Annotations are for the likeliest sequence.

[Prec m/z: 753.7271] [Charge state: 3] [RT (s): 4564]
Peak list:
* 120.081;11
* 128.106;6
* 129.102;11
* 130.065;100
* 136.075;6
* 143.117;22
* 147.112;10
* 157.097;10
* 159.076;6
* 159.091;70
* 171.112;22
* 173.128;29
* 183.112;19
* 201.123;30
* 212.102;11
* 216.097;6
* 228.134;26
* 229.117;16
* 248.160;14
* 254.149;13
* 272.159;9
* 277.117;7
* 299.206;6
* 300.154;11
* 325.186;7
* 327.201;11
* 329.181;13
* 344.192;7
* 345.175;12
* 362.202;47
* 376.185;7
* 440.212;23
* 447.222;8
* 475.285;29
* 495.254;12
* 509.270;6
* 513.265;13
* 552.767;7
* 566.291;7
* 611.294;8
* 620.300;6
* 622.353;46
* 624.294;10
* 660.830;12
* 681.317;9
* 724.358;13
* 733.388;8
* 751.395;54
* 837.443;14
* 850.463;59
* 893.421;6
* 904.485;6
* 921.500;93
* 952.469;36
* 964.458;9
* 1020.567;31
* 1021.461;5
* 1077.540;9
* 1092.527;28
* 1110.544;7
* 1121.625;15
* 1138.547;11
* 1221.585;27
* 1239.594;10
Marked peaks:
| m/z | ion |
|---|---|
| 147.11 | y1 |
| 248.16 | y2 |
| 362.20 | y3 |
| 475.29 | y4 |
| 622.35 | y5 |
| 751.40 | y6 |
| 850.46 | y7 |
| 921.50 | y8 |
| 1020.57 | y9 |
| 1121.63 | y10 |
| 201.12 | b2 |
| 272.16 | b3 |
| 329.18 | b4 |
| 513.27 | b6 |
| 724.36 | b8 |
| 837.44 | b9 |
| 952.47 | b10 |
| 1138.55 | b11 |
| 1239.59 | b12 |
| 129.10 | y1-18 |
| 344.19 | y3-18 |
| 345.18 | y3-17 |
| 733.39 | y6-18 |
| 183.11 | b2-18 |
| 254.15 | b3-18 |
| 495.25 | b6-18 |
| 1221.59 | b12-18 |
| 173.13 | a2 |
| 143.12 | internal VA-28 |
| 171.11 | internal VA |
| 212.10 | internal PN |
| 216.10 | internal NT |
| 228.13 | internal NI |
| 229.12 | internal ID |
| 277.12 | internal EF |
| 300.15 | internal AVE |
| 325.19 | internal PNI |
| 376.19 | internal VEF |
| 440.21 | internal PNID |
| 447.22 | internal AVEF |
| 509.27 | internal PSPNI |
| 624.29 | internal PSPNID |
| 120.08 | imm(F) |
| 159.09 | imm(W) |
ID: VTAGPSPNIDWTVAVEFLNTK, very strong, 99%
Modified residues: none
Formula: C103H159N25O32
Precursor mass error: +0.5 ppm
Explained intensity: 78%
Measured neutral mass: 2258.159 Da

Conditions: The sample is from Actinia fragacea. The sample: material: nematocysts; extract: SDT buffer protein extract, trypsin digest. Digestion: trypsin. Source instrument: Q Exactive HF.